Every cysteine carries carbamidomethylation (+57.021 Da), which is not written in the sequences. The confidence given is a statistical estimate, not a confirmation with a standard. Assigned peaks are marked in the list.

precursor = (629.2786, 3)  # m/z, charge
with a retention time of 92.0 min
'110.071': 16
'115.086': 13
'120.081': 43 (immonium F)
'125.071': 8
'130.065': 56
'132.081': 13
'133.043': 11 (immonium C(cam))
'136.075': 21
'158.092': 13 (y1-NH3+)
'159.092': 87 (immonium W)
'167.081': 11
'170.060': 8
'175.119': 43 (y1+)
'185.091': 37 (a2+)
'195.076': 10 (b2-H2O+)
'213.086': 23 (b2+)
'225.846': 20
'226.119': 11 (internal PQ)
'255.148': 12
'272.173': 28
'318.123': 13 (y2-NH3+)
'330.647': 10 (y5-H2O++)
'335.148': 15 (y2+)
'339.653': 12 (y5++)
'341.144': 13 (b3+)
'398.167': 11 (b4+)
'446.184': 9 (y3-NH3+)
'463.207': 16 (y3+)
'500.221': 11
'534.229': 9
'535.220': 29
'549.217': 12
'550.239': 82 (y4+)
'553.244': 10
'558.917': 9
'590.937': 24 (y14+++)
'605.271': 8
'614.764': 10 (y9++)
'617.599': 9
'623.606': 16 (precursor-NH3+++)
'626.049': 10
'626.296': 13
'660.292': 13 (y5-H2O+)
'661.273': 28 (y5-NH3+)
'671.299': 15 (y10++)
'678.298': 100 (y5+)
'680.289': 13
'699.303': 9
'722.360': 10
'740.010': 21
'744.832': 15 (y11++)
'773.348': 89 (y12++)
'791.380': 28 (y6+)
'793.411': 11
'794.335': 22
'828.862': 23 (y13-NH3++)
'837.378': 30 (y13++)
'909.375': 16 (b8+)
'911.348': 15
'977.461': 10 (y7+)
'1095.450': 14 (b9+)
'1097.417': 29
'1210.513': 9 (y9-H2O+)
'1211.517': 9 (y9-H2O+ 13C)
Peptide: DPQGFINDWLQSQCR + a sodium ion in place of a proton (+21.982 Da) (site open), 90%
Species: Homo sapiens
Neutral mass: 1884.814 Da

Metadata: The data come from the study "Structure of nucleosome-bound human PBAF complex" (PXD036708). The sample was prepared from Homo sapiens. Conditions of this sample: strain: Expi293F; material: purified recombinant PBAF complex bound to acetylated nucleosome; treatment: DSS cross-linking with ADP-BeF3. The digestion used trypsin. Fragmentation was carried out by HCD, with Q Exactive as the instrument.